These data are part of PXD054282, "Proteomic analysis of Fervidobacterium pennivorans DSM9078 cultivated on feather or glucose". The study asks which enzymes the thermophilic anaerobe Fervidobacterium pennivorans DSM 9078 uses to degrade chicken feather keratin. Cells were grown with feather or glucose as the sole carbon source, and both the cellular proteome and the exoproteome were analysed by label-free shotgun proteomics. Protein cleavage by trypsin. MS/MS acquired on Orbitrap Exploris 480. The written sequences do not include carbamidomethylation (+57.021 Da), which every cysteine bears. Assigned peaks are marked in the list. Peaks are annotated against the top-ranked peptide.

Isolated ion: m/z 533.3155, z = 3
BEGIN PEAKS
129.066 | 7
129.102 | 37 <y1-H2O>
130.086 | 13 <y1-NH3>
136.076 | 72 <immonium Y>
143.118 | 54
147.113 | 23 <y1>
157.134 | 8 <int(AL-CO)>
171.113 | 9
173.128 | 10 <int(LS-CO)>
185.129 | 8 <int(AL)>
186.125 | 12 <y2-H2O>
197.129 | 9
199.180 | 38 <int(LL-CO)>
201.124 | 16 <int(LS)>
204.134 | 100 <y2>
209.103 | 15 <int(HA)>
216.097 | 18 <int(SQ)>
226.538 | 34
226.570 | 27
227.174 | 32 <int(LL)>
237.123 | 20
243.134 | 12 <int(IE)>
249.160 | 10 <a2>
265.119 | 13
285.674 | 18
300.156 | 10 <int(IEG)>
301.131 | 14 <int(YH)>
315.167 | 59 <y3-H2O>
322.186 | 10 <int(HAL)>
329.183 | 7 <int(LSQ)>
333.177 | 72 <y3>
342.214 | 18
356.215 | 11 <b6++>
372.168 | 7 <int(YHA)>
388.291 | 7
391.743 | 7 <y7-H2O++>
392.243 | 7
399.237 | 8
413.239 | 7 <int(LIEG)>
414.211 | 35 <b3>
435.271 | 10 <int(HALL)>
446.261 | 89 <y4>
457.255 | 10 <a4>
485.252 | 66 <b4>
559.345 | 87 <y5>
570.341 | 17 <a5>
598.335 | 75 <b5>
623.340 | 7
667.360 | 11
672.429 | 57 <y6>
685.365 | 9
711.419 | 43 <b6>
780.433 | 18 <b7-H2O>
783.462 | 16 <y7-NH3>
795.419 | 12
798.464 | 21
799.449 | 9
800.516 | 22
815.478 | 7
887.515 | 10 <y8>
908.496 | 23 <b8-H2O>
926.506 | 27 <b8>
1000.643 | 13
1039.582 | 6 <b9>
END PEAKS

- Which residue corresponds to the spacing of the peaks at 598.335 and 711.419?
  Taking the difference yields 113.084, in agreement with leucine or isoleucine (L/I), residue mass 113.084.

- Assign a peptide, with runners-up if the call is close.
    LYHALLSQLLIEGK - confident

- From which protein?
  Redox-sensing transcriptional repressor Rex (rex, H9UBT4), residues 22 to 35.